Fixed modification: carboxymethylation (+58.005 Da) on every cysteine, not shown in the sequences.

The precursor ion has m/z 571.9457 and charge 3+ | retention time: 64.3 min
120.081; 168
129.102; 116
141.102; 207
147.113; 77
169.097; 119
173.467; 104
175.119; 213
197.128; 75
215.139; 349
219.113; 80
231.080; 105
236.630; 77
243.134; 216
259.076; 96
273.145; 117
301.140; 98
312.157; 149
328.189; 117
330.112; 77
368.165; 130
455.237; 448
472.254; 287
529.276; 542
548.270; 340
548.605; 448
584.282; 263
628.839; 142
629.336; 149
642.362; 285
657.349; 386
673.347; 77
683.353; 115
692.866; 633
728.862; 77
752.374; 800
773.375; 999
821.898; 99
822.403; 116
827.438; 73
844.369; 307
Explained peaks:
- y1 +R, 175.119
- y11²⁺, 628.839
- y12²⁺ +G, 657.349
- y13²⁺ +A, 692.866
- y14²⁺ +C, 773.375
- y15²⁺ +P, 821.898
- y15³⁺, 548.270
- b2 +AP, 169.097
- b3 +C, 330.112
- a2, 141.102
- y15³⁺ isotope, 548.605
- y11²⁺ isotope, 629.336
- y15²⁺ isotope, 822.403
Putative peptide: APCAGPSREEELAAVR (very likely, 90%)
Chemical formula: C70H116N22O26S
Precursor error: +0.1 ppm
Matched intensity: 42%
Bonds covered: 6 of 15
Protein match: Multiple myeloma tumor-associated protein 2 (MMTAG2, Q9BU76)
Position in protein: 56-71
Observed mass: 1712.815 Da
Stretches of unproven order: P6-V15

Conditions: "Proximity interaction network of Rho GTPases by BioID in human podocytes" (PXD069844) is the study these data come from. Sample species: Homo sapiens. Protease used: trypsin. MS/MS acquired on Orbitrap Fusion.